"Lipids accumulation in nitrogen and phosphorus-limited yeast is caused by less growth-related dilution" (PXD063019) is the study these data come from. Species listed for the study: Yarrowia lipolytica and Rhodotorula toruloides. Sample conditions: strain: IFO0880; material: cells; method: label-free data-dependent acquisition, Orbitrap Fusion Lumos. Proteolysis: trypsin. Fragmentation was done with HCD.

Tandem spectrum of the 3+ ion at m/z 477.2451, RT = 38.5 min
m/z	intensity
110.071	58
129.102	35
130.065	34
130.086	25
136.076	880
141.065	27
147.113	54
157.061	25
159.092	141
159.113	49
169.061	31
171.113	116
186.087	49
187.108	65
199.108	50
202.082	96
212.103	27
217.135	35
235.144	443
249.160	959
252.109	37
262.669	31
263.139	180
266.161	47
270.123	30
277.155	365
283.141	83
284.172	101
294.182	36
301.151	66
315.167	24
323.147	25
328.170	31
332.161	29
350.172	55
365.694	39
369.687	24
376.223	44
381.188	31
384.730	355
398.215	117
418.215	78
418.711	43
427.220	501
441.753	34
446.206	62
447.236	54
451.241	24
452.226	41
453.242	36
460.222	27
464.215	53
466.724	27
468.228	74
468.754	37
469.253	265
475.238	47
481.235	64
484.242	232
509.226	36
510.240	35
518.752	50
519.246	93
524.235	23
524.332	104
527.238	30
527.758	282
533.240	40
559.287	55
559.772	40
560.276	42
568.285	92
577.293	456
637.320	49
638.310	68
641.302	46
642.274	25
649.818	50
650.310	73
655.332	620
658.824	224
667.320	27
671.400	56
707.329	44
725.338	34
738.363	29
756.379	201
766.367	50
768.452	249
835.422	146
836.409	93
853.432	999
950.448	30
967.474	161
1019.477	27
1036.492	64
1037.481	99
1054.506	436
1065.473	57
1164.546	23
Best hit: IYVSNPTWANHK
Match confidence: 0.99
Alternatives: none in contention
PTMs: none
Chemical formula: C66H96N18O18
Monoisotopic mass: 1428.7150 Da
Share of listed intensity explained: 83%
Observed mass: 1428.713 Da
Stretches of unproven order: none
Peak annotations: 853.432 (y7) | 249.160 (a2) | 136.076 (Imm-Y) | 655.332 (y5) | 427.220 (y7^2) | 577.293 (b5) | 235.144 (int. YV-28) | 1054.506 (y9) | 277.155 (b2) | 527.758 (y9^2) | 469.253 (y4) | 484.242 (y8^2) | 658.824 (y11^2) | 756.379 (y6) | 263.139 (int. YV) | 967.474 (y8) | 835.422 (y7-18) | 159.092 (Imm-W) | 398.215 (y3) | 171.113 (int. PT-28) | 284.172 (y2) | 1037.481 (y9-17) | 202.082 (int. SN) | 836.409 (y7-17) | 519.246 (y9-17^2) | 568.285 (y10-18^2) | 283.141 (int. VSN-18) | 418.215 (y7-18^2) | 650.310 (y11-17^2) | 638.310 (y5-17) | 301.151 (int. VSN) | 187.108 (int. VS) | 1036.492 (y9-18) | 110.071 (Imm-H) | 350.172 (int. YVS) | 559.287 (b5-18) | 147.113 (y1) | 464.215 (int. YVSN) | 649.818 (y11-18^2) | 199.108 (int. PT) | 518.752 (y9-18^2) | 159.113 (int. VS-28) | 186.087 (int. AN) | 475.238 (y8-18^2) | 266.161 (y2-18) | 707.329 (int. PTWANH) | 376.223 (b3) | 418.711 (y7-17^2) | 560.276 (b5-17) | 452.226 (y4-17) | 252.109 (int. NH) | 509.226 (int. WANH) | 129.102 (y1-18) | 328.170 (y5^2) | 381.188 (y3-17) | 950.448 (y8-17) | 332.161 (int. YVS-18) | 738.363 (y6-18) | 212.103 (int. NP) | 323.147 (int. ANH) | 130.086 (y1-17) | 451.241 (y4-18) | 369.687 (y6-18^2)